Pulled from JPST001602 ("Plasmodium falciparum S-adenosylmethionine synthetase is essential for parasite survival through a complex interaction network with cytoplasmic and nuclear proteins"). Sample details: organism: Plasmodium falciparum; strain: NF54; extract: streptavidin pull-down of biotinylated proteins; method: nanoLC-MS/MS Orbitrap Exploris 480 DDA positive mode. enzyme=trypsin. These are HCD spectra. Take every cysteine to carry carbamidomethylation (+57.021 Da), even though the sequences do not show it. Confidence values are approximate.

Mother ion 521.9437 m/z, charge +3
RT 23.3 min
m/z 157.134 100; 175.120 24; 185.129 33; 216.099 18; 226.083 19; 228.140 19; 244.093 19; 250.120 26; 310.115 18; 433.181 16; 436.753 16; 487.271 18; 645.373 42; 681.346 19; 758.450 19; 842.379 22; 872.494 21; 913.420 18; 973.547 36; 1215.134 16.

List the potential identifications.
1. ALENYTNINDIKR [secure, 99%]

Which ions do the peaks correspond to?
a2 at 157.134, y1 at 175.120, b2 at 185.129, internal-TN at 216.099, internal-EN-H2O at 226.083, internal-EN at 244.093, y7++ at 436.753, y8++ at 487.271, y5 at 645.373, y11-H2O++ at 681.346, y6 at 758.450, y7 at 872.494, y8 at 973.547

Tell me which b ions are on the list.
b2.

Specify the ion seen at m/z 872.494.
The ion observed at m/z 872.494 is y7. It represents the last 7 residues (NINDIKR), charge 1+.

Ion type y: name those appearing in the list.
y1, y5, y6, y7 and y8.